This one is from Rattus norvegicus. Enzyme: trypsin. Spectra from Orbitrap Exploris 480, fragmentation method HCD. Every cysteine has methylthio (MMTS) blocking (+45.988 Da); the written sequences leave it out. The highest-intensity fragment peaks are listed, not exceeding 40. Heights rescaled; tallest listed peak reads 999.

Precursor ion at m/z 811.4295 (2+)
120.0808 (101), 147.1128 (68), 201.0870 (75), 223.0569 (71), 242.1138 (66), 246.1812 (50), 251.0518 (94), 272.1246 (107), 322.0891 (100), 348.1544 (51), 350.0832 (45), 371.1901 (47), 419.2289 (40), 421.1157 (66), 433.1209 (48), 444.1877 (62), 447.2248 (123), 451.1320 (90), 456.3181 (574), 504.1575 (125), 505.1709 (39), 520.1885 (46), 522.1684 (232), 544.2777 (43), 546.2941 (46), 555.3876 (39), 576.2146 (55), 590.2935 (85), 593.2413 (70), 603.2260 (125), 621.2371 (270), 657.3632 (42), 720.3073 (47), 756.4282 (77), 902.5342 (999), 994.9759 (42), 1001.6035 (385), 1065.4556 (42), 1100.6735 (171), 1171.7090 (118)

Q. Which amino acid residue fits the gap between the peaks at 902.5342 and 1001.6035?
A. The residue matching the gap of 99.0693 is valine (V), residue mass 99.0684.

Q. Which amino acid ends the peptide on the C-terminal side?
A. Lysine (K).

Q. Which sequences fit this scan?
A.
  TCAEAVVPSYVPIVK (confidence 0.90)

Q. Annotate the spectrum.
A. {"147.1128": "y1", "201.0870": "AE internal", "223.0569": "a2", "246.1812": "y2", "251.0518": "b2", "272.1246": "AEA internal", "322.0891": "b3", "348.1544": "PSY internal", "350.0832": "CAE internal", "371.1901": "AEAV internal", "433.1209": "b4-18", "447.2248": "VPSY internal", "451.1320": "b4", "456.3181": "y4", "504.1575": "b5-18", "522.1684": "b5", "544.2777": "PSYVP internal", "555.3876": "y5", "593.2413": "a6", "603.2260": "b6-18", "621.2371": "b6", "657.3632": "PSYVPI internal", "720.3073": "b7", "902.5342": "y8", "1001.6035": "y9", "1100.6735": "y10", "1171.7090": "y11"}

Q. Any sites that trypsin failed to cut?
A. No site was missed.

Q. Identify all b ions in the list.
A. b2, b3, b4, b5, b6 and b7.

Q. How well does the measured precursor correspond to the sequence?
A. Calculated m/z 811.4200 implies an error of +11.7 ppm.

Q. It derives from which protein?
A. Oxygen-dependent coproporphyrinogen-III oxidase, mitochondrial (Cpox, Q3B7D0), residues 345 to 359.